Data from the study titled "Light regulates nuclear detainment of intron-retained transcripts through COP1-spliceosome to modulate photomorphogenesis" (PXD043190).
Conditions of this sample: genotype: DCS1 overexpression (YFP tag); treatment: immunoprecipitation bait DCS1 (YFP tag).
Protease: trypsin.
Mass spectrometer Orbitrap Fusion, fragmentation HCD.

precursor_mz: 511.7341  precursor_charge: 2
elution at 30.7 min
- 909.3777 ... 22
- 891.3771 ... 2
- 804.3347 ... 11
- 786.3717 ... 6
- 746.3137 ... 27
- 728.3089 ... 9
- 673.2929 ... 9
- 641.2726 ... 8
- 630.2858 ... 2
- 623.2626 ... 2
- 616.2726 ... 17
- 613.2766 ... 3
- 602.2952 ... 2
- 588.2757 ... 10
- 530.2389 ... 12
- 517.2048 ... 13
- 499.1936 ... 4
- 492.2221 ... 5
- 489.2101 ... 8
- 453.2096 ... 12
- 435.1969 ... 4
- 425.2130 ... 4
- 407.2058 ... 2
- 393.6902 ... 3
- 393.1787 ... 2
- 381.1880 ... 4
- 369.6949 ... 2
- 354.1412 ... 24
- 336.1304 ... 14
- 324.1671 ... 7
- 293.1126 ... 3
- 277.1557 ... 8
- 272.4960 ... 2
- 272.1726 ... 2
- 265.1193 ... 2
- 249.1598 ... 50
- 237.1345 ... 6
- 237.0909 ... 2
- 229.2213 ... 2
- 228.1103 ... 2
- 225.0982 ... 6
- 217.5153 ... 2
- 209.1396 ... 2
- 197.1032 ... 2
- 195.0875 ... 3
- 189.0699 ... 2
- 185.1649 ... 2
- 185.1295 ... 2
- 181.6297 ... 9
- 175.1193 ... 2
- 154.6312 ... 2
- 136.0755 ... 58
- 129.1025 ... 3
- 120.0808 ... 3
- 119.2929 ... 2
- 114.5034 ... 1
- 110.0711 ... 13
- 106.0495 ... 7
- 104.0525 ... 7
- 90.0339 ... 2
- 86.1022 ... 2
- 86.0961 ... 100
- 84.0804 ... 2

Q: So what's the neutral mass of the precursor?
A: Computed: 1021.454 Da. Method: (m/z − 1.00728) × 2.

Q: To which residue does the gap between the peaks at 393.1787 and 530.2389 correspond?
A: The match is histidine (H): gap 137.0602, residue mass 137.0589.

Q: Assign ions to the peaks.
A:
86.0961: Imm-L/I
104.0525: Imm-M
106.0495: y1
110.0711: Imm-H
136.0755: Imm-Y
189.0699: internal GM
197.1032: internal SH-CO
209.1396: internal HV-CO
225.0982: internal SH
237.0909: y2
237.1345: internal HV
249.1598: a2
265.1193: internal YE-CO
277.1557: b2
293.1126: internal YE
324.1671: internal SHV
336.1304: internal ESH-H2O
354.1412: internal ESH
381.1880: internal SHVG
393.1787: y4
393.6902: b7(2+)
453.2096: internal ESHV
517.2048: internal YESH
530.2389: y5
602.2952: a5
630.2858: b5
728.3089: y7-H2O
746.3137: y7
786.3717: b7
891.3771: y8-H2O
909.3777: y8

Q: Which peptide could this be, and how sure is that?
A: {"IYESHVGMS": "98%"}

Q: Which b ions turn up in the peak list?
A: b2, b5 and b7.

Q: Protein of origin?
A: 1,4-alpha-glucan-branching enzyme 2-1, chloroplastic/amyloplastic (SBE2.1, O23647), residues 328 to 336; number of other genes with the same peptide: 2.

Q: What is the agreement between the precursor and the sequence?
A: That is an error of -0.2 ppm, since the calculated m/z is 511.7342.

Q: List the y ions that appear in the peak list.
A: y1, y2, y4, y5, y7 and y8.